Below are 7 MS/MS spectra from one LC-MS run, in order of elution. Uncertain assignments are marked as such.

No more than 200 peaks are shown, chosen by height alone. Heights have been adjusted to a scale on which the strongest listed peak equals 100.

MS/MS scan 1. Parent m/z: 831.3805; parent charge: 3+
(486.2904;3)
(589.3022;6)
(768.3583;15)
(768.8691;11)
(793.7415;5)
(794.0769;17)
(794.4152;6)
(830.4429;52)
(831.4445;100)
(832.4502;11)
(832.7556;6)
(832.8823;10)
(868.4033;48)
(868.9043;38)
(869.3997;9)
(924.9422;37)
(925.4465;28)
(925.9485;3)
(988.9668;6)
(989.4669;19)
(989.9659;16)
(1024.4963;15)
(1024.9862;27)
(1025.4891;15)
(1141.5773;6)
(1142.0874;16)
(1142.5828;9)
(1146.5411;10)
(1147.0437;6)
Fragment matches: [(589.3022, "y9++"), (768.3583, "y13++"), (868.4033, "y15++ +AE"), (924.9422, "y16++ +I"), (989.4669, "y17++ +Q(+0.98)"), (1024.9862, "y18++ +A"), (1146.5411, "y20++ +NE"), (868.9043, "y15++ M+1"), (869.3997, "y15++ M+2"), (925.4465, "y16++ M+1"), (925.9485, "y16++ M+2"), (989.9659, "y17++ M+1"), (1025.4891, "y18++ M+1"), (1147.0437, "y20++ M+1")]
What it could be:
  EANEAQ(+0.98)IAEGADDDRFPVYPQR (75%)
  EAN(+0.98)EAQIAEGADDDRFPVYPQR (10%)
The fragments leave the site open.
Taxon: Pseudomonas putida

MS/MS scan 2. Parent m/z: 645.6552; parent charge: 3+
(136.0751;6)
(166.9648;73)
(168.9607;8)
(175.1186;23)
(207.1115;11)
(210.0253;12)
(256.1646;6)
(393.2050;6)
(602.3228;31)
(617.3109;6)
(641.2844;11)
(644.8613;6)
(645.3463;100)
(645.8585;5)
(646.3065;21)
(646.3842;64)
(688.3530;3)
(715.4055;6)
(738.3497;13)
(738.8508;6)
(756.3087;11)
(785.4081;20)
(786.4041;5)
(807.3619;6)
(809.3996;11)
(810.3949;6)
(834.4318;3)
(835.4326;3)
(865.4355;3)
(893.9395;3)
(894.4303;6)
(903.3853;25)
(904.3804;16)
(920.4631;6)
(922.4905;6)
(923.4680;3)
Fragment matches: [(175.1186, "y1 +R"), (617.3109, "y4 +WQQ"), (688.3530, "y5 +A"), (785.4081, "y6 +P"), (393.2050, "y6++"), (865.4355, "y14++"), (893.9395, "y15++ +G"), (136.0751, "Imm-Y")]
What it could be:
  FGC(+57.02)YRPPLASPAWQQR with an M+1 precursor (90%)
Modified residues: carbamidomethylation on C3 | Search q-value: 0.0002 | Taxon: Pseudomonas putida

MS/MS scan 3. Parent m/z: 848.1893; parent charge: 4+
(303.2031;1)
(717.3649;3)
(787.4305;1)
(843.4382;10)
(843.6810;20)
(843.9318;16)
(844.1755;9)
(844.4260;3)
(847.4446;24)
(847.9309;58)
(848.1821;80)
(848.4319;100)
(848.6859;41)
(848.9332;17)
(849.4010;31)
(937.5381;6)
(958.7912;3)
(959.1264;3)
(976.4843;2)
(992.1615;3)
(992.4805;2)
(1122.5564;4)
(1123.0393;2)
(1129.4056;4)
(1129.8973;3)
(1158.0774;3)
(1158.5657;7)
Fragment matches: [(303.2031, "y3 +GVK"), (937.5381, "y9"), (787.4305, "b14++"), (1122.5564, "b19++"), (1158.0774, "b20++ +A"), (958.7912, "b25+++"), (843.4382, "precursor-H2O++++"), (843.6810, "precursor-NH3++++"), (843.9318, "precursor-NH3++++ M+1"), (844.1755, "precursor-NH3++++ M+2"), (844.4260, "precursor-NH3++++ M+3"), (959.1264, "b25+++ M+1")]
What it could be:
  EGRVPLHTLRADIDYNTYEAHTTYGVIGVK with an M+1 precursor (60%)

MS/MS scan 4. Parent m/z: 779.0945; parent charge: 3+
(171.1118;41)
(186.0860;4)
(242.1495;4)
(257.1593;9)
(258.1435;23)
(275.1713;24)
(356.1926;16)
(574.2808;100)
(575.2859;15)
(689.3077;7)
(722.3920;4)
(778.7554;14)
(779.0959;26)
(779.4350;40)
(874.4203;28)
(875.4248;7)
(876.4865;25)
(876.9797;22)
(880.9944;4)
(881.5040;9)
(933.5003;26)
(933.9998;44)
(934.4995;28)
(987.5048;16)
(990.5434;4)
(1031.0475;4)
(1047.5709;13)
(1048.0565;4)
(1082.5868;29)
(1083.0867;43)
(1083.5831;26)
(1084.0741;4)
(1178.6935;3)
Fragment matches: [(275.1713, "y2 +QK"), (574.2808, "y5 +PSD"), (689.3077, "y6 +D"), (874.4203, "y8 +GK"), (987.5048, "y9 +L"), (876.4865, "y16++"), (933.9998, "y17++ +N(+0.98)"), (990.5434, "y18++ +I"), (1047.5709, "y19++ +N"), (1083.0867, "y20++ +A"), (722.3920, "y20+++"), (171.1118, "b2 +AV"), (242.1495, "b3 +A"), (356.1926, "b4 +N"), (881.5040, "b17++"), (1031.0475, "b20++ +PSD"), (257.1593, "y2-H2O"), (258.1435, "y2-NH3"), (1082.5868, "y10-H2O"), (779.0959, "precursor+++"), (186.0860, "int(AN)"), (575.2859, "y5 M+1"), (779.4350, "precursor+++ M+1"), (875.4248, "y8 M+1"), (934.4995, "y17++ M+1"), (1083.5831, "y20++ M+1")]
What it could be:
  AVANIN(+0.98)GPIRDLLLGKDPSDQK (90%)
Modified residues: deamidation on N6 | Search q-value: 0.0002 | Taxon: Pseudomonas putida

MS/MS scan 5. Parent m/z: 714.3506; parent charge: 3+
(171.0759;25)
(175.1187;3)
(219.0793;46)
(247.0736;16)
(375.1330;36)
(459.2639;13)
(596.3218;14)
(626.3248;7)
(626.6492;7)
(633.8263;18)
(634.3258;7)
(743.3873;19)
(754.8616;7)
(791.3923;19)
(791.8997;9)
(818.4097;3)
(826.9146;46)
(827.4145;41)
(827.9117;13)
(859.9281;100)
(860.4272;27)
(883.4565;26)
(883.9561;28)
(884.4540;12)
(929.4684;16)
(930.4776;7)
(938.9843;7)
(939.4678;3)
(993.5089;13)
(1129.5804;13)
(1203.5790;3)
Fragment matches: [(175.1187, "y1 +R"), (459.2639, "y4 +GNL"), (596.3218, "y5 +H"), (743.3873, "y6 +F"), (929.4684, "y7 +W"), (1129.5804, "y9 +SL"), (633.8263, "y10++ +H"), (791.3923, "y13++ +SLD"), (826.9146, "y14++ +A"), (883.4565, "y15++ +I"), (247.0736, "b2 +DM"), (375.1330, "b3 +Q"), (818.4097, "y14-NH3++"), (938.9843, "y16-NH3++"), (219.0793, "a2"), (634.3258, "y10++ M+1"), (791.8997, "y13++ M+1"), (827.4145, "y14++ M+1"), (827.9117, "y14++ M+2"), (883.9561, "y15++ M+1"), (884.4540, "y15++ M+2"), (930.4776, "y7 M+1")]
What it could be:
  DMQIASLDHSLWFHGNLR with an M+1 precursor (99%)
Modified residues: none | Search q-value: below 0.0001 | Taxon: Pseudomonas putida

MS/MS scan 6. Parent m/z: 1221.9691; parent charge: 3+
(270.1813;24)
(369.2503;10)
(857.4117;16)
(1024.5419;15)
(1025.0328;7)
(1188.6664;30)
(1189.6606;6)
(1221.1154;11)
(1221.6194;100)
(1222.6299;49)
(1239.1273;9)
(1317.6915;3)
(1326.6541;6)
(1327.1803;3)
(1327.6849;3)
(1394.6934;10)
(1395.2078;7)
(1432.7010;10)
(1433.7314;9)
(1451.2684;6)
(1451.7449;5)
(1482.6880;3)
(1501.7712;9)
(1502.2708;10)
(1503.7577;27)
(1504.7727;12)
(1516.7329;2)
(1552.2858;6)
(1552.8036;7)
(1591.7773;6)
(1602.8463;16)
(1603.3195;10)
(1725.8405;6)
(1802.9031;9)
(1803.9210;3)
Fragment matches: [(1188.6664, "y11"), (1317.6915, "y12 +E"), (1432.7010, "y13 +D"), (1503.7577, "y14 +A"), (1802.9031, "y17 +GEI"), (1591.7773, "y29++"), (270.1813, "b3 +AVV"), (369.2503, "b4 +V"), (1433.7314, "b13"), (1024.5419, "b19++"), (1516.7329, "b28-H2O++"), (1552.2858, "b29-H2O++"), (1189.6606, "y11 M+1"), (1504.7727, "y14 M+1"), (1803.9210, "y17 M+1")]
What it could be:
  AVVVLDEN(+0.98)DKVLHSELVGEIADEPNYEAALAVLK (45%)

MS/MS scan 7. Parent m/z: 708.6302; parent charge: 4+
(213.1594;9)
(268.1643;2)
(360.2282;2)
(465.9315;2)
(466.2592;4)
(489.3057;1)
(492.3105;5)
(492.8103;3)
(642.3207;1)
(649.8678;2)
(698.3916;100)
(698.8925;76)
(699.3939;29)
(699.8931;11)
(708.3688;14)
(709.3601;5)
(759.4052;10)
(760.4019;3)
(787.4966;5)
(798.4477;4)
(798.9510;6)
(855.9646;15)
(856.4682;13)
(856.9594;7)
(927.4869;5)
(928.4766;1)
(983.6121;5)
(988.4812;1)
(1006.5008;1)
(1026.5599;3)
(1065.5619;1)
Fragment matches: [(649.8678, "y11++"), (698.3916, "y12++ +P"), (465.9315, "y12+++"), (798.4477, "y14++ +SI"), (855.9646, "y15++ +D"), (213.1594, "b2 +VL"), (360.2282, "b3 +F"), (1006.5008, "b9"), (268.1643, "int(IPG)"), (698.8925, "y12++ M+1"), (699.3939, "y12++ M+2"), (699.8931, "y12++ M+3"), (798.9510, "y14++ M+1"), (856.4682, "y15++ M+1")]
What it could be:
  VLFVC(+57.02)TANTLDSIPGPLLDRMEVIR with an M+2 precursor (90%)
Modified residues: carbamidomethylation on C5 | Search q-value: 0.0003 | Taxon: Pseudomonas putida

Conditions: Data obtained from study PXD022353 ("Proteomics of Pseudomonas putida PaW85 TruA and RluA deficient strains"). Organism of origin: Pseudomonas putida KT2440. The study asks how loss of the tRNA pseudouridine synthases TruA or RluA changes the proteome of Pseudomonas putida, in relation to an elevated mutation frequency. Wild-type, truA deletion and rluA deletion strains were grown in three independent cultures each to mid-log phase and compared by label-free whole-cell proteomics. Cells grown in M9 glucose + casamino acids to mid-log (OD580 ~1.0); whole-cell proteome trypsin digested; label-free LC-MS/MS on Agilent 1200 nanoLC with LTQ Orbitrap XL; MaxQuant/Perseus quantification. Sample conditions: strain: PaW85 (KT2440 isogenic); material: whole cells; genotype: rluA deletion; medium: M9 glucose + casamino acids; time: mid-log phase. Digested with trypsin. Recorded on LTQ Orbitrap XL.